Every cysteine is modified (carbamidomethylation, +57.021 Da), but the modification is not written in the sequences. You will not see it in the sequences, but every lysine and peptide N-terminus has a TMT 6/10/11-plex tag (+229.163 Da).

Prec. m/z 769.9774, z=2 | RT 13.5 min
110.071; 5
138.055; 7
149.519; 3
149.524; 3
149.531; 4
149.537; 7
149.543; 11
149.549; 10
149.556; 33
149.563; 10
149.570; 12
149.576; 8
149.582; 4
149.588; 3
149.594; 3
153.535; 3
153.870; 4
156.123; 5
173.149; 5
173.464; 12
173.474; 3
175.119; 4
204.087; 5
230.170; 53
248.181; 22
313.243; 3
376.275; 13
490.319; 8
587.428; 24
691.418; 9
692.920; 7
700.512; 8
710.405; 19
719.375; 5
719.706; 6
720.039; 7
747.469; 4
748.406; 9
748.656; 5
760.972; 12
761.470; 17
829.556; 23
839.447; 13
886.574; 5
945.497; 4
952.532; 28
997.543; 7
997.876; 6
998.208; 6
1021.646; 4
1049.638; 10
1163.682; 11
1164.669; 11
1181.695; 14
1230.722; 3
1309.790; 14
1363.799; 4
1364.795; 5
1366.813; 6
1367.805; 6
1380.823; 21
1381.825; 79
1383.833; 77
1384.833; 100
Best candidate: KLEGYNK
Match confidence: very high
Mods: only the fixed ones | Chemical formula: C62[13C]12H122N13[15N]3O18 | Precursor error: -2.2 ppm | Share of listed intensity explained: 29% | Bond coverage: 6 of 6 | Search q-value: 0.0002 | Protein: Nicotinate-nucleotide pyrophosphorylase [carboxylating] (CTHT_0014810, G0S1U1) | Measured neutral mass: 1537.940 Da | Stretches of unproven order: none
Fragment assignments: 376.275 is y1, 490.319 is y2, 710.405 is y4, 839.447 is y5, 952.532 is y6, 587.428 is b1, 700.512 is b2, 829.556 is b3, 886.574 is b4, 1049.638 is b5, 1163.682 is b6, 1021.646 is a5, 760.972 is parent-H2O^2, 761.470 is parent-NH3^2, 230.170 is intact tag

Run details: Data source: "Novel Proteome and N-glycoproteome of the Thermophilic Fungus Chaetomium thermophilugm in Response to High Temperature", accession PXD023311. Species: Thermochaetoides thermophila. The digesting enzyme was trypsin. Instrument: Q Exactive Plus, HCD.